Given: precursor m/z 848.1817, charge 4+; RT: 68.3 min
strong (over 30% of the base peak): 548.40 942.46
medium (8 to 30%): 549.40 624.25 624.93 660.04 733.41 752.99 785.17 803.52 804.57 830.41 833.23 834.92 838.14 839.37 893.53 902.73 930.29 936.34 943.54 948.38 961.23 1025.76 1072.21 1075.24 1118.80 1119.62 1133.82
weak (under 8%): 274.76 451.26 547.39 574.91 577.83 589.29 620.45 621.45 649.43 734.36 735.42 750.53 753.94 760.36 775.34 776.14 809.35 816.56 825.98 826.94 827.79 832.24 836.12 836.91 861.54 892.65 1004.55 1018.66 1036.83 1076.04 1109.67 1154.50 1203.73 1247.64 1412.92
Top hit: (+304.21)-TDVIQGDDVADATSEVEVSSTSETTPK(+304.21) (99%)
Formula: C129[13C]14H235N31[15N]4O58
Precursor mass error: +3.3 ppm
Cleavages seen: 15 of 26
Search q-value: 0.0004
From protein: E3 SUMO-protein ligase RanBP2 (RANBP2, P49792)
Position in protein: 2480-2506
Species: Homo sapiens
Measured neutral mass: 3388.698 Da
Order taken from the database: T1-V3, Q5-V9, D11-A12, S14-E15, S20-E23
Ion assignments: 451.26 is y1, 548.40 is y2, 274.76 is y2(2+), 649.43 is y3, 750.53 is y4, 1154.50 is y8, 577.83 is y8(2+), 735.42 is y11(2+), 785.17 is y12(2+), 1036.83 is y17(2+), 1072.21 is y18(2+), 620.45 is b3, 733.41 is b4, 1247.64 is b9, 660.04 is b10(2+), 752.99 is b12(2+), 803.52 is b13(2+), 961.23 is b16(2+), 1025.76 is b17(2+), 1075.24 is b18(2+), 1118.80 is b19(2+), 838.14 is b14-H2O(2+), 902.73 is b15-H2O(2+), 1109.67 is b19-H2O(2+), 1203.73 is b21-H2O(2+), 549.40 is y2 M+1, 734.36 is b4 M+1

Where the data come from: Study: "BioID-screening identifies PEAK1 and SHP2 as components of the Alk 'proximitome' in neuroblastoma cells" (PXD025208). The sample was taken from Homo sapiens. Experimental condition: strain: neuroblastoma cell line expressing inducible ALK-BirA*; material: cells; extract: streptavidin pull-down of biotinylated proteins. Digestion: trypsin. Fragment spectra were generated by CID and measured on Orbitrap Fusion Lumos. Fragment m/z values are accurate only to about 0.5.